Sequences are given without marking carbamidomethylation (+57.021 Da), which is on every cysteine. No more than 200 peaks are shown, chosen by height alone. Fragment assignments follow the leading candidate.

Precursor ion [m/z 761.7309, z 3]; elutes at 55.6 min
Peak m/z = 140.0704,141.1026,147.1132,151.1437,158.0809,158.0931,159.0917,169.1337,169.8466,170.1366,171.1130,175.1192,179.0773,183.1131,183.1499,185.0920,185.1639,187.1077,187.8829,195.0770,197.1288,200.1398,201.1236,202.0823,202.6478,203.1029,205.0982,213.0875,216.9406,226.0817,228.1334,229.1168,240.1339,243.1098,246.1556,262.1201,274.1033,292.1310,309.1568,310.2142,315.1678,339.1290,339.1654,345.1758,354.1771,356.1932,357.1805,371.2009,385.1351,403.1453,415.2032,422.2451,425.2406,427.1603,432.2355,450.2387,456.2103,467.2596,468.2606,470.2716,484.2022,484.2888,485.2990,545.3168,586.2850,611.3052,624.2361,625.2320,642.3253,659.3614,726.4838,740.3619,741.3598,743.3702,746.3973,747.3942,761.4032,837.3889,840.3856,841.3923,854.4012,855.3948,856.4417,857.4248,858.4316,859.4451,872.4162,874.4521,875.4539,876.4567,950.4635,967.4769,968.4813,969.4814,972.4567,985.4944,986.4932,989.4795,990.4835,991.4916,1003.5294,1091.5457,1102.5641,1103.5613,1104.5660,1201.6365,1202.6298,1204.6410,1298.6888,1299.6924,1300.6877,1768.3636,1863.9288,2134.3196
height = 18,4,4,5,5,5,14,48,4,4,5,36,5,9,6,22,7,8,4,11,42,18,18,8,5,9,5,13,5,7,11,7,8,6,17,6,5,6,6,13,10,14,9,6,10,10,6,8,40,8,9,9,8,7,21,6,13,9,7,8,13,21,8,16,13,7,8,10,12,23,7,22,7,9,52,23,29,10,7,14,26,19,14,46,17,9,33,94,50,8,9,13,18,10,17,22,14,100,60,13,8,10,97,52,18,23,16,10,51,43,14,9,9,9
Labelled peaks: y1 175.1192; y2 246.1556; y3 432.2355; y4 545.3168; y5 659.3614; y6 746.3973; y7 874.4521; y8 989.4795; y9 1102.5641; y10 1201.6365; y11 1298.6888; b4 403.1453; b8 872.4162; b9 985.4944; y1-NH3 158.0931; y7-H2O 856.4417; y7-NH3 857.4248; y8-NH3 972.4567; b2-H2O 213.0875; b4-H2O 385.1351; b5-H2O 484.2022; b7-H2O 740.3619; b8-H2O 854.4012; b9-H2O 967.4769; a2 203.1029; int PV-CO 169.1337; int PV 197.1288; int NL-CO 200.1398; int ID-CO 201.1236; int SN 202.0823; int NL 228.1334; int ID 229.1168; int QN 243.1098; int TGD 274.1033; int LPV 310.2142; int SNL 315.1678; int QNL 356.1932; int KQN 371.2009; int PVID 425.2406; int VKQN 470.2716; int KQNL 484.2888; immonium W 159.0917; int PV-CO isotope 170.1366; b7-H2O isotope 741.3598; y6 isotope 747.3942; y7-NH3 isotope 858.4316; y7 isotope 875.4539; y7 2nd isotope 876.4567; b9 isotope 986.4932; y8 isotope 990.4835; y8 2nd isotope 991.4916; y9 isotope 1103.5613; y9 2nd isotope 1104.5660; y10 isotope 1202.6298; y11 isotope 1299.6924; y11 2nd isotope 1300.6877
Candidate: ETGDVKQNLPVIDQSNLWAR
Chance of being right: 0.99
PTMs: none
Chemical formula: C99H159N29O33
Mass error: +2.3 ppm
Share of listed intensity explained: 73%
Bonds covered: 13 of 19
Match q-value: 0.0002
Protein: Woronin body major protein (MMYC01_210420, A0A175VPL2)
Organism: Madurella mycetomatis
Peptide ends: one end was not made by the enzyme

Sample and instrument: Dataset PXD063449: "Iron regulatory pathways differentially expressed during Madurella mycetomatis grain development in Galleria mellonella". The sample was taken from Madurella mycetomatis. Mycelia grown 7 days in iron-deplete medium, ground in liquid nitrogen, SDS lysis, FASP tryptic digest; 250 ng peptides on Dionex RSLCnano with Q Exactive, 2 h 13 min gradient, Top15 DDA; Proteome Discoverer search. Sample conditions: strain: MM55; material: mycelia; treatment: iron limitation; time: 7 days; medium: iron-deplete yeast nitrogen base with glucose and glutamine, pH 6.5; extract: SDS lysate, FASP tryptic digest. The digesting enzyme was trypsin. Tandem mass spectra were obtained on Q Exactive by means of HCD fragmentation.